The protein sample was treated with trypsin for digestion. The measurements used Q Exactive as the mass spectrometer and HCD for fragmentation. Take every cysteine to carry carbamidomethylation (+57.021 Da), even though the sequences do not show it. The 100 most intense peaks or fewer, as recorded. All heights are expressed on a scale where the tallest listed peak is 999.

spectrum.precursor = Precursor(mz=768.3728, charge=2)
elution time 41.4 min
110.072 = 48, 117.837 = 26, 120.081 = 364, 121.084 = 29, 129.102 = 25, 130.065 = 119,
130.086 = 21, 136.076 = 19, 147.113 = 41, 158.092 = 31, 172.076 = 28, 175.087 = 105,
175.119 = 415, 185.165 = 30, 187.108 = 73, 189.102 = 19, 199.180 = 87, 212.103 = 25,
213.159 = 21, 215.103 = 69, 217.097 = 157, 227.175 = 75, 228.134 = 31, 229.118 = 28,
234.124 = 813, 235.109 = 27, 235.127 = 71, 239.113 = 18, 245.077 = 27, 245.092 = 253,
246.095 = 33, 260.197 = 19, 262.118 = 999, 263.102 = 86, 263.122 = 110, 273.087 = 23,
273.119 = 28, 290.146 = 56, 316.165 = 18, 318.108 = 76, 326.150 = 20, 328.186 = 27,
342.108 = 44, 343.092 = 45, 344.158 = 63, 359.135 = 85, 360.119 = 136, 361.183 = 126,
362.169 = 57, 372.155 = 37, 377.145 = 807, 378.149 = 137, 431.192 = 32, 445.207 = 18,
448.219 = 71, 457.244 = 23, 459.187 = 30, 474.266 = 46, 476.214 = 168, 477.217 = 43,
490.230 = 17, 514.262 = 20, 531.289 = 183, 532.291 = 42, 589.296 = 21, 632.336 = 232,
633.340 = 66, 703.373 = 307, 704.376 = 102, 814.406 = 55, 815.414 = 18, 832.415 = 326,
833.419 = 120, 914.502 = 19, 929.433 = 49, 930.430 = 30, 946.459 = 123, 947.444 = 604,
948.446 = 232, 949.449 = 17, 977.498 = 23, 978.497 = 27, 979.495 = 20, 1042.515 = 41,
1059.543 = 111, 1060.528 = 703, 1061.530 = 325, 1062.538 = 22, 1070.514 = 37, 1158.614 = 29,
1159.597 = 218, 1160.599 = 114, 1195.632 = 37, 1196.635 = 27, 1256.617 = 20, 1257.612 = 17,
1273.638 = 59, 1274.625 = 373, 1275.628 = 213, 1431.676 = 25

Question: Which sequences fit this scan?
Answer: NFDVLN[+0.9840]EATGLADR - firm, 99%

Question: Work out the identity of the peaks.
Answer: imm F 120.081, imm F iso1 121.084, y1-17 158.092, y1 175.119, int VL-28 185.165, int DV-28 187.108, int VL 213.159, int DV 215.103, int LN[+0.9840] 229.118, a2 234.124, int FD-28 235.109, a2 iso1 235.127, int N[+0.9840]E 245.077, b2-17 245.092, b2-17 iso1 246.095, b2 262.118, int FD 263.102, b2 iso1 263.122, y2-17 273.119, y2 290.146, int DVL 328.186, y3-17 344.158, b3-18 359.135, b3-17 360.119, y3 361.183, int FDV 362.169, b3 377.145, b3 iso1 378.149, a4 448.219, y4-17 457.244, b4-17 459.187, y4 474.266, b4 476.214, b4 iso1 477.217, y5-17 514.262, y5 531.289, y5 iso1 532.291, b5 589.296, y6 632.336, y6 iso1 633.340, y7 703.373, y7 iso1 704.376, y8-18 814.406, y8-18 iso1 815.414, y8 832.415, y8 iso1 833.419, y9-18 929.433, y9-18 iso1 930.430, y9 947.444, y9 iso1 948.446, y9 iso2 949.449, y10-18 1042.515, y10 1060.528, y10 iso1 1061.530, y10 iso2 1062.538, y11 1159.597, y11 iso1 1160.599, y12-18 1256.617, y12-18 iso1 1257.612, y12 1274.625, y12 iso1 1275.628

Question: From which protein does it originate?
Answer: Alkyl hydroperoxide reductase C (Cthe_1965, A3DGV4, Acetivibrio thermocellus), residues 107 to 120.